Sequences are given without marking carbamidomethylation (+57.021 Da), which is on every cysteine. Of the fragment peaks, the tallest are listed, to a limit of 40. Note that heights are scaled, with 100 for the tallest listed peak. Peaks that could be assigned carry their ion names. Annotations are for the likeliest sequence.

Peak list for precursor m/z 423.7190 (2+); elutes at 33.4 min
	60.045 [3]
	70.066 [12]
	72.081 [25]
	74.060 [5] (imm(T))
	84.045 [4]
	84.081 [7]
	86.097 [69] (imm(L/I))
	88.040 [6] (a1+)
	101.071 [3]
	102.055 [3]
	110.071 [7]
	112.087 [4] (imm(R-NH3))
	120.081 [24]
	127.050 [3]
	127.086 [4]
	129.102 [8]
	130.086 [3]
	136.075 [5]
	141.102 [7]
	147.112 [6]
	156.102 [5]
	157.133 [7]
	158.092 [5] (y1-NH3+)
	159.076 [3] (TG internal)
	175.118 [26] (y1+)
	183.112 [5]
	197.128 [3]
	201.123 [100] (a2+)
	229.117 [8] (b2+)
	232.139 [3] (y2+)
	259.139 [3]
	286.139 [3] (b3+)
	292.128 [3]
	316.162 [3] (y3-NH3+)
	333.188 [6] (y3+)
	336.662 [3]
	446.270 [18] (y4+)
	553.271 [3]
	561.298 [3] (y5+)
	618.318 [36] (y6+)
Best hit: DIGDLTGR
Assignment confidence: 99%
PTMs: none
Precursor error: -1.0 ppm
Share of listed intensity explained: 66%
Backbone bonds with an ion: 6 of 7
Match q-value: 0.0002
Protein's organism: Phaeodactylum tricornutum
Order taken from the database: D1-I2

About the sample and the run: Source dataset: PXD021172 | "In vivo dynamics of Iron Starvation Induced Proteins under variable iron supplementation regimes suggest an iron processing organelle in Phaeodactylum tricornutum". The sample derives from Phaeodactylum tricornutum. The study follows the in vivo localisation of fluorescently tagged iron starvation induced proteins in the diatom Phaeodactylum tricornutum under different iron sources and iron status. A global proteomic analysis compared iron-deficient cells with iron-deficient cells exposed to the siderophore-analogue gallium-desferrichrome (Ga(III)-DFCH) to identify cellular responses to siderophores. Experimental condition: material: cells. enzyme=trypsin. Measurements were performed with Q Exactive Plus as the instrument.